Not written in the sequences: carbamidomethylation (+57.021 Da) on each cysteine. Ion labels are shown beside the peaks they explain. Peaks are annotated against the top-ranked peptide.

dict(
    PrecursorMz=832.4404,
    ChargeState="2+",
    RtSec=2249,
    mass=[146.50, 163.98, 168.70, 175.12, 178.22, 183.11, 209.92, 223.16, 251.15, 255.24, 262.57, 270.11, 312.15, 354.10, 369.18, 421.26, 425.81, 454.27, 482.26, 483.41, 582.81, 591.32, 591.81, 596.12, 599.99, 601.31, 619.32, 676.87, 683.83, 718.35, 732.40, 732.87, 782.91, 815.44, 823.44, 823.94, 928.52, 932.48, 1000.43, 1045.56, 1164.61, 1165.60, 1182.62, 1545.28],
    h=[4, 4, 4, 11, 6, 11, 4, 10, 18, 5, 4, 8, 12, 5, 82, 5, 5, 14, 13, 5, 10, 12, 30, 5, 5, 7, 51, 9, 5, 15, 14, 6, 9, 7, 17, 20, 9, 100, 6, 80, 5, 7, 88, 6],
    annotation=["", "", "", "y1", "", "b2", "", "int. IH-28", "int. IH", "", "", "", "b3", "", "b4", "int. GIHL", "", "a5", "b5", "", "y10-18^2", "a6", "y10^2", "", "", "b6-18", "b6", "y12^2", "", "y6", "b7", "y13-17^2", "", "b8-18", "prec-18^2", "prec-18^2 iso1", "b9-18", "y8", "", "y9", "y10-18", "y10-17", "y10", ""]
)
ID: [+26.0157]-VGEGIHLTLNENSVR
Chance of being right: 0.80
Observed mass: 1662.866 Da

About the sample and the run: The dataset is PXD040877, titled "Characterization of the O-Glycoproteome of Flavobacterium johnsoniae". The sample comes from Flavobacterium johnsoniae UW101. The digesting enzyme was trypsin. Data were collected on Orbitrap Fusion Lumos.